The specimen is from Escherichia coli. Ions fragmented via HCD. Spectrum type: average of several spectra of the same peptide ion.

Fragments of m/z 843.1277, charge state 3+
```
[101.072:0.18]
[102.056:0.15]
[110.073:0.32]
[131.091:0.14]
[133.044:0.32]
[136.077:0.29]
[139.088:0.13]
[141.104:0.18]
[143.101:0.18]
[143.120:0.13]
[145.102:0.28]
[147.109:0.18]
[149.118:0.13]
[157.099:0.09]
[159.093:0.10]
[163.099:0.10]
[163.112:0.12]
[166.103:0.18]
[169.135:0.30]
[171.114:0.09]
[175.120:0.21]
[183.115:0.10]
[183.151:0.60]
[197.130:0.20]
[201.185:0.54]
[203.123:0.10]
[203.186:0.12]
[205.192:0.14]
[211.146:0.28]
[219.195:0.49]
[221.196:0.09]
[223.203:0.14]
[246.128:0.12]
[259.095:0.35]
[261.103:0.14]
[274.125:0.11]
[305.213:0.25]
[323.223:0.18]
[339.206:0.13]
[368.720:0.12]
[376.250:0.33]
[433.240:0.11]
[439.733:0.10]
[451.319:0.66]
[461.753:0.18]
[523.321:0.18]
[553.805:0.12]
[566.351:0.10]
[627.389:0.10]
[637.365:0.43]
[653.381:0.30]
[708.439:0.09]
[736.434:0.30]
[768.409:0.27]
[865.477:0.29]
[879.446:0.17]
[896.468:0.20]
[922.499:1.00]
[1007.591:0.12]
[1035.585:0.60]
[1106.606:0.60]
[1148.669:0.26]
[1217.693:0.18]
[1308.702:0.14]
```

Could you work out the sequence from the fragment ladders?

Since the precursor at m/z 843.1277 has charge 3+, its neutral mass is 2526.361 Da.

y ladder (C-terminus first), start = water + proton (19.018):
y1 451.319: +432.301 = K(+304.21)
y2 566.351: +115.032 = D
y3 653.381: +87.030 = S
y4 768.409: +115.028 = D
y5 896.468: +128.059 = Q
y7 1106.606: +210.138 = tentatively L/I + P, order unknown
Last y ion to MH+: 1420.76 = an unassigned stretch

b series, reading in from the N-terminus, initial value a proton (1.007):
b1 376.250: +375.243 = A with the terminal +304.21
b2 523.321: +147.071 = F
b3 637.365: +114.044 = N
b4 736.434: +99.069 = V
b5 865.477: +129.043 = E
b6 922.499: +57.022 = G
b7 1035.585: +113.086 = L/I
b8 1148.669: +113.084 = L/I
b 1308.702: +160.033 = tentatively C + G, order unknown

Joining the ladders at b 1308.702 and y 1106.606: 113.07 = L/I

What the steps support is (itraq8)-AFNVEGLL[160.033 Da]L[210.138 Da]QDSDK(itraq8); they leave the rest open. Leu and Ile weigh the same, so both are written L.

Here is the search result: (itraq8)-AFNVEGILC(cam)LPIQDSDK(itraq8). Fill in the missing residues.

160.033: C(cam), 160.031 by calculation
210.138: PI, 210.137 by calculation
Calculated mass 2526.361 Da; observed 2526.361 Da.

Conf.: 99%
Peak identities: {"Q immonium": 101.072, "E immonium": 102.056, "C(cam) immonium": 133.044, "internal GI-CO": 143.120, "internal GI": 171.114, "internal LP-CO": 183.151, "internal LP": 211.146, "internal LC(cam)-CO": 246.128, "internal LC(cam)": 274.125, "tag ion": 305.213, "internal PIQ": 339.206, "b1": 376.250, "y5-H2O 2+": 439.733, "y1": 451.319, "b2": 523.321, "y7 2+": 553.805, "y2": 566.351, "b3": 637.365, "y3": 653.381, "a4": 708.439, "b4": 736.434, "y4": 768.409, "b5": 865.477, "y5-NH3": 879.446, "y5": 896.468, "b6": 922.499, "a7": 1007.591, "b7": 1035.585, "y7": 1106.606, "b8": 1148.669, "b9": 1308.702}